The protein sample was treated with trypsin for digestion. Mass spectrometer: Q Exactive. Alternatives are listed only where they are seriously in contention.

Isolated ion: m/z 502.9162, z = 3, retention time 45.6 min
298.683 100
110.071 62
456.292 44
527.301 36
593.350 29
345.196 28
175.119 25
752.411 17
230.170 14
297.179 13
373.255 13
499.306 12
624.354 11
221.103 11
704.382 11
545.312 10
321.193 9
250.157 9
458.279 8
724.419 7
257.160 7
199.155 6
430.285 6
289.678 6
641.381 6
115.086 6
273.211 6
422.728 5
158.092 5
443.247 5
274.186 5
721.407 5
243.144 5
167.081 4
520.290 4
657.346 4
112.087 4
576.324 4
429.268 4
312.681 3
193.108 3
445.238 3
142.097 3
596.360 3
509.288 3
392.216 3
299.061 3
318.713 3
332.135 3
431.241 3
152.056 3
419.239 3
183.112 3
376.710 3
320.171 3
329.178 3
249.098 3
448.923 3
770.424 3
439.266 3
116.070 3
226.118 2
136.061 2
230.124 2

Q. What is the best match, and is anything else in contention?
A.
1. (tmt)-DLS(ph)PQHM(ox)VVR (99%)

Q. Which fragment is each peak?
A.
110.071 Imm-H
112.087 Imm-R-17
158.092 y1-17
175.119 y1
230.170 tag ion
257.160 y2-17
274.186 y2
297.179 y5-64^2+
329.178 y5^2+
345.196 b1
373.255 y3
430.285 a2
445.238 b6-98^2+
456.292 y4-64
458.279 b2
520.290 y4
527.301 b3-98
593.350 y5-64
624.354 b4-98
657.346 y5
721.407 y6-64
752.411 b5-98

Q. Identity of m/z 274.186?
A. Peak at m/z 274.186, assigned y2: the last 2 residues (VR), charge 1+.

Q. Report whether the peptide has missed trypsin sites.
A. Missed sites: 0.

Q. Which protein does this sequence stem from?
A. Histidine--tRNA ligase, mitochondrial (HARS2, P49590), residues 65 to 74.

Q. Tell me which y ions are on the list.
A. y1, y2, y3, y4 and y5.